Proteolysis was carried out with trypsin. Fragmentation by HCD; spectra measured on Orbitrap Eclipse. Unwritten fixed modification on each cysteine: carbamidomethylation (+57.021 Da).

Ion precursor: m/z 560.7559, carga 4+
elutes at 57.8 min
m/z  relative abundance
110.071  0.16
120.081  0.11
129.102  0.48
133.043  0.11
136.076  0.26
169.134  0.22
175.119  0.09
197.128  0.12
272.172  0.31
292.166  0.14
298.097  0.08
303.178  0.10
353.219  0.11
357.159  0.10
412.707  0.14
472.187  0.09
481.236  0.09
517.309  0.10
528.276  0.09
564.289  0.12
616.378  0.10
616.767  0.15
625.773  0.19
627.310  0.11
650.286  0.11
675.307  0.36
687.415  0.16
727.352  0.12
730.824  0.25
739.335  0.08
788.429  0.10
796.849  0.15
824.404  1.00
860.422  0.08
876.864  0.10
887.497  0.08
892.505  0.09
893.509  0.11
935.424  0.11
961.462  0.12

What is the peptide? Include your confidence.
YKPVCN[+0.9840]QVECHPYFNQR, 0.98

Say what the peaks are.
175.119 is y1 +R, 303.178 is y2 +Q, 564.289 is y4 +FN, 727.352 is y5 +Y, 824.404 is y6 +P, 412.707 is y6(2+), 961.462 is y7 +H, 481.236 is y7(2+), 625.773 is y9(2+) +EC, 675.307 is y10(2+) +V, 739.335 is y11(2+) +Q, 796.849 is y12(2+) +N[+0.9840], 876.864 is y13(2+) +C, 650.286 is y15(3+) +PV, 292.166 is b2 +YK, 616.767 is y9-18(2+), 730.824 is y11-17(2+), 169.134 is int PV-28, 197.128 is int PV, 298.097 is int CH, 357.159 is int PVC, 472.187 is int PVCN[+0.9840], 110.071 is imm H, 120.081 is imm F, 133.043 is imm C(cam), 136.076 is imm Y

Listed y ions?
y1, y2, y4, y5, y6, y7, y9, y10, y11, y12, y13 and y15.

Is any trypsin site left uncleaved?
Zero.

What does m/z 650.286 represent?
Identity of m/z 650.286: y15(3+) - the last 15 residues (PVCNQVECHPYFNQR), charge 3+.

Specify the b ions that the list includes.
b2.